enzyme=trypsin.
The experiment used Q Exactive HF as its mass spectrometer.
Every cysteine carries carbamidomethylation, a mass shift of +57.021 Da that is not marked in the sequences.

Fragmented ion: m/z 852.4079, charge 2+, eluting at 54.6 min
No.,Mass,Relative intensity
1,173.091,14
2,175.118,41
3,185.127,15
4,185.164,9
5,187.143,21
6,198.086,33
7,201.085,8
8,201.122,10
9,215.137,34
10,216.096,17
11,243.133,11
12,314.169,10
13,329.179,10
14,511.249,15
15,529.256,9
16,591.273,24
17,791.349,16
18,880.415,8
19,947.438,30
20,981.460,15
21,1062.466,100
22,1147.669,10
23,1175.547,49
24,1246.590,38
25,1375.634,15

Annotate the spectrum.
* 591.273 = y4
* 791.349 = y6
* 947.438 = y8
* 1062.466 = y9
* 1175.547 = y10
* 1246.590 = y11
* 1375.634 = y12
* 216.096 = b3
* 329.179 = b4
* 529.256 = b6
* 198.086 = b3-H2O
* 511.249 = b6-H2O
* 173.091 = internal Q(deam)A-CO
* 185.127 = internal AL
* 201.085 = internal Q(deam)A
* 215.137 = internal LQ(deam)-CO
* 243.133 = internal LQ(deam)
* 314.169 = internal ALQ(deam)

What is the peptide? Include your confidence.
GSALQ(deam)ALN(deam)GVAEWEEK
Reliability: confident